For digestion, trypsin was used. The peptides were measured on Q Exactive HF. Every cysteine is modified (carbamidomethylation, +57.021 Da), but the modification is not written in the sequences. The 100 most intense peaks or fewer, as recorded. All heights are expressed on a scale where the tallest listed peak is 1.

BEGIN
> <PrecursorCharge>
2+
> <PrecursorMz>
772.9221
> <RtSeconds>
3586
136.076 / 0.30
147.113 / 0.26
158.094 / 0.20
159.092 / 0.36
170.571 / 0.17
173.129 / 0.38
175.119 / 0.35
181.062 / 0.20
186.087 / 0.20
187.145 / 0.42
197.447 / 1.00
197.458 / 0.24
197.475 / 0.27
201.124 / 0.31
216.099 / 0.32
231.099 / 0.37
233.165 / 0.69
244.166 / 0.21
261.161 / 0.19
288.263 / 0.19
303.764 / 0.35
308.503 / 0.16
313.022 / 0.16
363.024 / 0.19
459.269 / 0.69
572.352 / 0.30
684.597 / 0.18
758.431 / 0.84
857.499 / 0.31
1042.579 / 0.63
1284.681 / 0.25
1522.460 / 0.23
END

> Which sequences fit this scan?
FLNQGQVWIGGAVR (prob. 0.99)

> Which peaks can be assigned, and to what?
158.094,y(1)-17
159.092,imm W
175.119,y(1)
186.087,QG internal
233.165,a(2)
261.161,b(2)
459.269,y(5)
572.352,y(6)
758.431,y(7)
857.499,y(8)
1042.579,y(10)
1284.681,y(12)

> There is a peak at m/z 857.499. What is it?
For m/z 857.499, the assignment is y(8): the last 8 residues (VWIGGAVR), charge 1+.

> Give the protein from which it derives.
Uncharacterized protein (LOC100630020, A0A3Q2H313), residues 154 to 167 (not unique: other genes encoding it, 1).

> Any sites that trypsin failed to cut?
The peptide contains none.